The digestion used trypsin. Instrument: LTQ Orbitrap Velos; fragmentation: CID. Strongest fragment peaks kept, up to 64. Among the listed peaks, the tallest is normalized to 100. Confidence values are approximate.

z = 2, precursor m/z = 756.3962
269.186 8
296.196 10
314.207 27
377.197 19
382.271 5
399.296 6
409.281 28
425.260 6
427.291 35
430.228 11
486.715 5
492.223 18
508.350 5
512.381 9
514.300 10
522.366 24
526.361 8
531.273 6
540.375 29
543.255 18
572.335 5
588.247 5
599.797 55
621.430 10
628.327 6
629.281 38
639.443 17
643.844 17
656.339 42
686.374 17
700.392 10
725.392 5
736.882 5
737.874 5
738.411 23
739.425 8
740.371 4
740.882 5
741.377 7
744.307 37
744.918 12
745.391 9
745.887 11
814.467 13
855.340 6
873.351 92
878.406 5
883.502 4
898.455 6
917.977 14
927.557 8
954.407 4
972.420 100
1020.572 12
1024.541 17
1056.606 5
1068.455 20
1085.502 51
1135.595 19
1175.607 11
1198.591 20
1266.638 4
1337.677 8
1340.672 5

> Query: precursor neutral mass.
Computed: 1510.778 Da. Method: (m/z − 1.00728) × 2.

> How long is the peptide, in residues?
13 amino acid residues.

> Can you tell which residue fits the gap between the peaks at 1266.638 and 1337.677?
Gap of 71.039 observed, consistent with residue mass 71.037 for alanine (A).

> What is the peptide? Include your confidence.
SLILLVEDHDMAR, confident, 99%

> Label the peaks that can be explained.
296.196: b3-18, 314.207: b3, 377.197: y3, 399.296: a4, 409.281: b4-18, 427.291: b4, 486.715: y8^2, 492.223: y4, 512.381: a5, 522.366: b5-18, 540.375: b5, 543.255: y9^2, 599.797: y10^2, 621.430: b6-18, 629.281: y5, 639.443: b6, 656.339: y11^2, 744.307: y6, 855.340: y7-18, 873.351: y7, 954.407: y8-18, 972.420: y8, 1020.572: b9, 1085.502: y9, 1135.595: b10, 1198.591: y10, 1266.638: b11, 1337.677: b12

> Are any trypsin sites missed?
There are none.